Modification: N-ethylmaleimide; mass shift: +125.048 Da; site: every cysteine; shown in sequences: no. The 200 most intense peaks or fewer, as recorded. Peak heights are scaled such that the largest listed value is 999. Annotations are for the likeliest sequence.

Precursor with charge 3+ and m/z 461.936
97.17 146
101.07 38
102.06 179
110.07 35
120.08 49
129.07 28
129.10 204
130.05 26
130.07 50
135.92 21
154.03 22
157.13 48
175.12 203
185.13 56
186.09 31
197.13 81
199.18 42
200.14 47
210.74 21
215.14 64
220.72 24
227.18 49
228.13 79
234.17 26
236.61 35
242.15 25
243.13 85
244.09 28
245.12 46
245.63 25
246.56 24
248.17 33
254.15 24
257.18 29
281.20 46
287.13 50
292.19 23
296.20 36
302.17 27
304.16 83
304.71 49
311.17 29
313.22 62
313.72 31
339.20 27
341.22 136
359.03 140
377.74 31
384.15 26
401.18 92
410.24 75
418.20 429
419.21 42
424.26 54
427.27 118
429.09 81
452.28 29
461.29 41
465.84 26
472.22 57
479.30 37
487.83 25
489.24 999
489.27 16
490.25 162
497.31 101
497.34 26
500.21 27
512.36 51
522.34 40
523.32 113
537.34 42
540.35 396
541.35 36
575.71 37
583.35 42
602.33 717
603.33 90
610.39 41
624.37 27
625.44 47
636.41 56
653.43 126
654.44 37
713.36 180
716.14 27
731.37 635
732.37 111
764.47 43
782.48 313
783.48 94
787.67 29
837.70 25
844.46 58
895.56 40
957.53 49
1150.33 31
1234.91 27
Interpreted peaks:
ion	m/z
immonium Q	101.07
immonium E	102.06
int. LA-28	157.13
y1	175.12
int. LA	185.13
int. AN	186.09
int. LL-28	199.18
b2	200.14
int. LE-28	215.14
int. LL	227.18
int. VQ	228.13
y4-17(2+)	236.61
int. QL	242.15
int. LE	243.13
int. NE	244.09
y4(2+)	245.12
y4(2+)+i	245.63
b3-18	281.20
y2-17	287.13
y2	304.16
int. VQL	341.22
y3-17	401.18
b4-17	410.24
y3	418.20
y3+i	419.21
b4	427.27
y4-17	472.22
y4	489.24
y4+i	490.25
a5	512.36
b5-18	522.34
b5-17	523.32
b5	540.35
b5+i	541.35
y5	602.33
y5+i	603.33
a6	625.44
b6-17	636.41
b6	653.43
b6+i	654.44
y6-18	713.36
y6	731.37
y6+i	732.37
b7-18	764.47
b7	782.48
b7+i	783.48
y7	844.46
b8	895.56
Sequences that fit:
* AKVQLLELANER - high
Mods: none | Chemical formula: C60H106N18O19 | Intensity explained: 75% | Bond coverage: 9 of 11 | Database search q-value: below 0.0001 | Organism: Drosophila melanogaster | Stretches of unproven order: A1-K2, V3-Q4

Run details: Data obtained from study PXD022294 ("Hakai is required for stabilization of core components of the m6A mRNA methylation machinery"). Organism(s): Drosophila melanogaster. Protein cleavage by trypsin. The instrument in this experiment was Q Exactive Plus; ions were fragmented by HCD.